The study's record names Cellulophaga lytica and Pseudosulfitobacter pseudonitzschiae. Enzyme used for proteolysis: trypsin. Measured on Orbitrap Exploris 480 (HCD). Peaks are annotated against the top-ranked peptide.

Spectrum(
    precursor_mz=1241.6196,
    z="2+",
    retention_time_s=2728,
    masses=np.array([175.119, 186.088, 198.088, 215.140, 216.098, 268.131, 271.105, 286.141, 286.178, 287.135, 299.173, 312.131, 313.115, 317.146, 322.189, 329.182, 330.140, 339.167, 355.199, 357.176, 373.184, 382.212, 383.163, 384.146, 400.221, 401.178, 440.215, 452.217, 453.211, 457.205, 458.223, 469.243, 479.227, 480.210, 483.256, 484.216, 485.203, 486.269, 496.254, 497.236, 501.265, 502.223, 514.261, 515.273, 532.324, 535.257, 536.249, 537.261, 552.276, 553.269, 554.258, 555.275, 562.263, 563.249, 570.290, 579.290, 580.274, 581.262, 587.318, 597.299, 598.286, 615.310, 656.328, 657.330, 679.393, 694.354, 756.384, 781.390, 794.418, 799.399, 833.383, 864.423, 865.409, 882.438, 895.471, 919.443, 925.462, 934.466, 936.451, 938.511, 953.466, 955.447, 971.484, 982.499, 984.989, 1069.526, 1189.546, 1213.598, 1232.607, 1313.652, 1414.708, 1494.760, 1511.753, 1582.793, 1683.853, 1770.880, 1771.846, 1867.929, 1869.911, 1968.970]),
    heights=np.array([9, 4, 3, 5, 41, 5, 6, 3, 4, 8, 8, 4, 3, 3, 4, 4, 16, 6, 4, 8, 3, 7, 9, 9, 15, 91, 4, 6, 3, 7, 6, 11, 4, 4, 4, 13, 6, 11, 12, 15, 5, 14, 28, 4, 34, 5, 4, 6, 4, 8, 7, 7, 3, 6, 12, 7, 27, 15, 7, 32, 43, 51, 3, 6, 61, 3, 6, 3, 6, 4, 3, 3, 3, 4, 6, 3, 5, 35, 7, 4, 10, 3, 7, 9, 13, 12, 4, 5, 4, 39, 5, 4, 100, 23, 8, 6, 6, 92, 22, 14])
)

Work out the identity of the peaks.
1511.75 -> y13; 1867.93 -> y17; 401.18 -> b4; 679.39 -> y5; 615.31 -> b6; 598.29 -> b6-NH3; 216.10 -> b2; 1313.65 -> y11; 934.47 -> y17++; 532.32 -> y4; 597.30 -> b6-H2O; 514.26 -> b5; 1582.79 -> y14; 330.14 -> b3; 497.24 -> b5-NH3; 400.22 -> internal TNAL; 1968.97 -> y18; 984.99 -> y18++; 1069.53 -> y9; 496.25 -> b5-H2O; 486.27 -> a5; 953.47 -> b10-H2O; 982.50 -> y8; 175.12 -> y1; 383.16 -> b4-H2O; 1683.85 -> y15; 299.17 -> internal NAL; 357.18 -> internal PSTA; 287.14 -> internal TNA; 587.32 -> a6; 971.48 -> b10; 555.28 -> internal PSTAPT; 794.42 -> y6; 895.47 -> y7; 756.38 -> y13++; 1770.88 -> y16; 657.33 -> y11++; 925.46 -> y17-H2O++; 1414.71 -> y12; 215.14 -> internal LT; 268.13 -> internal TPS-H2O; 882.44 -> b9-H2O; 1232.61 -> p-H2O++; 312.13 -> b3-H2O; 286.18 -> internal ALT; 322.19 -> y2; 799.40 -> b8; 186.09 -> internal NA; 313.12 -> b3-NH3; 781.39 -> b8-H2O; 373.18 -> a4; 286.14 -> internal TPS; 198.09 -> b2-H2O; 694.35 -> b7-H2O

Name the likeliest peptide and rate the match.
NTNALTPSTAPTPFSSTDFPLFR (99%)